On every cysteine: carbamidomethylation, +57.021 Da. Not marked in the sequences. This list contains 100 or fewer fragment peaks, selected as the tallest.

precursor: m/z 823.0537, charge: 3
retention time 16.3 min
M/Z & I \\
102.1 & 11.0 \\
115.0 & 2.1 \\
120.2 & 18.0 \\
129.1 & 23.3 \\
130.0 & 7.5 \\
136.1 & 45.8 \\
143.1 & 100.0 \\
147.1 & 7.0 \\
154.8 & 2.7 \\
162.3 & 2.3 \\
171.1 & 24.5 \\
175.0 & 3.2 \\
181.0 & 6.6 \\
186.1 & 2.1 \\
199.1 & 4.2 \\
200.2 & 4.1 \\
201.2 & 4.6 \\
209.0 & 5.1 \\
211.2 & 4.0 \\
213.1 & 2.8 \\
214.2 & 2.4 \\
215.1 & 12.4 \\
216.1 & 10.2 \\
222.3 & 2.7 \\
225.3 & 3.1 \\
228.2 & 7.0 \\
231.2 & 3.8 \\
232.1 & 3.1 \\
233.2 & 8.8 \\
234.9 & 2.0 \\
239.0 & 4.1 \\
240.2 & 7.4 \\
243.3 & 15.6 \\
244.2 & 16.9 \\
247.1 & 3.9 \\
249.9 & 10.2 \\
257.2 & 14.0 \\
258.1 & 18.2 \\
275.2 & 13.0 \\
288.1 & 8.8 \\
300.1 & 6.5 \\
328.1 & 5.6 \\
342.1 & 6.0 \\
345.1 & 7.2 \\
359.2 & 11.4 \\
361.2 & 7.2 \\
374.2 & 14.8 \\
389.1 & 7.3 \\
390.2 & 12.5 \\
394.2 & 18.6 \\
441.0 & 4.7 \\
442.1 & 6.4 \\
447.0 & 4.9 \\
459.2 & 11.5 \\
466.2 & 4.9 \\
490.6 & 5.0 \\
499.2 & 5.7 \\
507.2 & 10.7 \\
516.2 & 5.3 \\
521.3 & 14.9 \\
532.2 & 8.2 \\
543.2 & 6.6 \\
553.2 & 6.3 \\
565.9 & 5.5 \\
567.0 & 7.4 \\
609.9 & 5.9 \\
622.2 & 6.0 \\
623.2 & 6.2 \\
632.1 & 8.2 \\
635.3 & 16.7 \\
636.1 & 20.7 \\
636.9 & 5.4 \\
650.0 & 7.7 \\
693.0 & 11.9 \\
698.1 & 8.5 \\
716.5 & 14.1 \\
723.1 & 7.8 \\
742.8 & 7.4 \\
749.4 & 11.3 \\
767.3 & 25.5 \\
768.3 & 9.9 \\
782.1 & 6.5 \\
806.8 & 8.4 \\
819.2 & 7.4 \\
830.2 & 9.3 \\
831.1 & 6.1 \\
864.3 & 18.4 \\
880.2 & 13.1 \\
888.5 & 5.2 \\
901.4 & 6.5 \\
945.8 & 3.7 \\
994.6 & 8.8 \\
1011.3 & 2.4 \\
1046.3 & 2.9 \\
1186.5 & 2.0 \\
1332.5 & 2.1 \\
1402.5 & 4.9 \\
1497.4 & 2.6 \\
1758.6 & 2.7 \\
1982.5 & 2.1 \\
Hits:
1. GIENYYDDLDFKNIMDFVQK	0.99
PTMs: none | Monoisotopic mass: 2466.1413 Da | Intensity explained: 44% | Bonds covered: 13 of 19 | Precursor neutral mass: 2466.139 Da | Order not shown by the fragments: G1-I2, N4-Y6, F11-K12, N13-I14, M15-D16
Marked peaks: [(143.1, "a2"), (136.1, "imm(Y)"), (767.3, "y6"), (171.1, "b2"), (129.1, "y1-H2O"), (864.3, "y14++"), (258.1, "y2-NH3"), (120.2, "imm(F)"), (635.3, "y10++"), (521.3, "y4"), (374.2, "y3"), (257.2, "y2-H2O"), (275.2, "y2"), (693.0, "y11++"), (749.4, "y12++"), (768.3, "y6 13C"), (994.6, "y8"), (806.8, "y13++"), (147.1, "y1"), (300.1, "b3")]

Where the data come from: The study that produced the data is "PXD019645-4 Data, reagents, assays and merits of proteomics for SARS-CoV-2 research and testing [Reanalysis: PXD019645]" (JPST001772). Digested with trypsin. Run on Orbitrap Fusion Lumos. Low-resolution MS/MS; allow 0.5 m/z on fragment masses.